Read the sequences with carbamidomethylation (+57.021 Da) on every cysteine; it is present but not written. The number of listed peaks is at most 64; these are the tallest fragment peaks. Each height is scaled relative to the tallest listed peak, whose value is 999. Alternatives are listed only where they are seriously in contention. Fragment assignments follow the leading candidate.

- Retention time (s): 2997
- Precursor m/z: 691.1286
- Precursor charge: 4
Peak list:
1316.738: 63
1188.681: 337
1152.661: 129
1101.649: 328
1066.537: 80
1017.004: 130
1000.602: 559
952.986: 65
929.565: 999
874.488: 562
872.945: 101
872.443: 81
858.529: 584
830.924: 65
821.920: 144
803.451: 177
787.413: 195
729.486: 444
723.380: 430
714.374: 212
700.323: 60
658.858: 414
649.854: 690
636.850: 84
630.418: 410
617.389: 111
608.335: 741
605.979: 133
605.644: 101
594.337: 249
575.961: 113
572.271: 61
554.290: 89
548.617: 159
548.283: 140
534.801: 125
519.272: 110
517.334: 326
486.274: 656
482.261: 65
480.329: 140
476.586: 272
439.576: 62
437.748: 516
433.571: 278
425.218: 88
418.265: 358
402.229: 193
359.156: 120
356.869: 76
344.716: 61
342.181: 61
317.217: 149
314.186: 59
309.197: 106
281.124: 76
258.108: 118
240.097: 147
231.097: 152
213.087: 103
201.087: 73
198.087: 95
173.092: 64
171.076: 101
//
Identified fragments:
internal-TA 173.092
internal-AE 201.087
internal-TE-H2O 213.087
internal-TE 231.097
internal-EQ-H2O 240.097
internal-EQ 258.108
b5^2 309.197
y3 317.217
internal-PPF 342.181
b6^2 344.716
b10^3 356.869
internal-TEQ 359.156
b7^2 402.229
y4 418.265
b8^2 437.748
b12^3 439.576
b4 480.329
b9^2 486.274
y5 517.334
b10^2 534.801
b15^3 554.290
internal-PPFTE 572.271
b11^2 608.335
b5 617.389
y6 630.418
b12-H2O^2 649.854
b12^2 658.858
b13-H2O^2 714.374
b13^2 723.380
y7 729.486
b14^2 787.413
b7 803.451
b15-H2O^2 821.920
b15^2 830.924
y8 858.529
b16-H2O^2 872.443
b16-H2O^2 M+1 872.945
b8 874.488
y9 929.565
y10 1000.602
b19^2 1017.004
b20^2 1066.537
y11 1101.649
y12 1188.681
y13 1316.738
Top hit: RLPIHADAPPFTEQSTAAEVLVTGIK
Estimated probability: 99%
Competing matches: nothing close
Mass error: +1.5 ppm
Matched intensity: 83%
Cleavages seen: 20 of 25
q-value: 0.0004

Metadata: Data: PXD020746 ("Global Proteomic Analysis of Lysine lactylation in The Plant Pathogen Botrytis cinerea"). Recorded for this sample: organism: Botrytis cinerea; strain: B05.10; material: mycelium; genotype: wild type; medium: YEPD; extract: anti-lactyllysine enriched tryptic peptides. Cleaved with trypsin. The instrument in this experiment was Q Exactive HF; ions were fragmented by HCD.